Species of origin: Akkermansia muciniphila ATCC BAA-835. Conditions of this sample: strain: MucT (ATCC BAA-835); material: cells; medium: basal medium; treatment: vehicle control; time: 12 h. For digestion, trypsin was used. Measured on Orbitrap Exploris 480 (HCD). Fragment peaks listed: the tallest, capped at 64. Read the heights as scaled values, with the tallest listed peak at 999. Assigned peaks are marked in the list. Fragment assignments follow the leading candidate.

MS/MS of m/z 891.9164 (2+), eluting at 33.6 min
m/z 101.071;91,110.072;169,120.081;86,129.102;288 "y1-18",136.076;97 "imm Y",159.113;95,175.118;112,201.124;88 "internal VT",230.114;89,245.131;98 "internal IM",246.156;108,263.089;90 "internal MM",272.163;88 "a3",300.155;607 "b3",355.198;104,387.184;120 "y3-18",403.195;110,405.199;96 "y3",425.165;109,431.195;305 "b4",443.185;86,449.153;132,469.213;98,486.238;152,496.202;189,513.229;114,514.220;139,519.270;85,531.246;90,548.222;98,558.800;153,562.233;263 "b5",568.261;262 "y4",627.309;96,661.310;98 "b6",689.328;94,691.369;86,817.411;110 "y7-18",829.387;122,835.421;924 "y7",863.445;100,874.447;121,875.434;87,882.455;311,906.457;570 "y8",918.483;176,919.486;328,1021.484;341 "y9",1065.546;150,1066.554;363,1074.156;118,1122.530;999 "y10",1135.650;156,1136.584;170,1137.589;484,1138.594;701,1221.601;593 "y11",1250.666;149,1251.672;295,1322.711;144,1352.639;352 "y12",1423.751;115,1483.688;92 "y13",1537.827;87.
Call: ADIMMVTDAPGLYEEK
Confidence in the match: almost certain
Mods: none
Molecular formula: C77H123N17O27S2
Calculated mass: 1781.8216 Da
Precursor mass error: -1.9 ppm
Share of listed intensity explained: 49%
Bonds covered: 9 of 15
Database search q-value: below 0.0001
Protein's organism: Akkermansia muciniphila